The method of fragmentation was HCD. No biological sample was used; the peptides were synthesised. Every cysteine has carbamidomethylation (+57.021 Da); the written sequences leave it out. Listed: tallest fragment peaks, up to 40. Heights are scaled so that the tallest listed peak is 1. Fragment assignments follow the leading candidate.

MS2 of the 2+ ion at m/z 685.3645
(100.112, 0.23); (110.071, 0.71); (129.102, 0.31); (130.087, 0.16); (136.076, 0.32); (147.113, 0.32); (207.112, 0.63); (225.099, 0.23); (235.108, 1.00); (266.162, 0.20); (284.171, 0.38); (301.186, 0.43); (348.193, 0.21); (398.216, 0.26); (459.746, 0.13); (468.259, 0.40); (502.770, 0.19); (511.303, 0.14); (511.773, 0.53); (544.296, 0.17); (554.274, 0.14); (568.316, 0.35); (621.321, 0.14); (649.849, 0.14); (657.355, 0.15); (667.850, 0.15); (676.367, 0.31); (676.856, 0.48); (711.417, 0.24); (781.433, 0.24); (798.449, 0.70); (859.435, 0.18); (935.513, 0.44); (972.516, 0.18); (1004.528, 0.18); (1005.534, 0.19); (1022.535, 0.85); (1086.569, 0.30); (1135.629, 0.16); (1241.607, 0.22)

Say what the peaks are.
235.108,b2
1022.535,y9
110.071,H immonium
798.449,y7
207.112,a2
511.773,y9(2+)
676.856,p-NH3(2+)
935.513,y8
468.259,y8(2+)
284.171,y2
568.316,y10(2+)
147.113,y1
136.076,Y immonium
676.367,p-H2O(2+)
129.102,y1-H2O
1086.569,b10
398.216,y3
711.417,y6
225.099,internal-SH
348.193,b3
266.162,y2-H2O
1005.534,y9-H2O iso1
502.770,y9-H2O(2+)
972.516,b9
859.435,b8
1004.528,y9-H2O
1135.629,y10
130.087,y1-NH3
649.849,y11(2+)
554.274,b5-H2O
511.303,y4
459.746,y8-NH3(2+)

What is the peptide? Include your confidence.
AYISHSSLINHK
Certainty: 99%
Close rivals: nothing close

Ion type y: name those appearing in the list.
y1, y2, y3, y4, y6, y7, y8, y9, y10 and y11.

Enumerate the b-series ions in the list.
b2, b3, b8, b9 and b10.

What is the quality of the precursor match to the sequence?
Against the calculated m/z of 685.3648, the error is -0.4 ppm.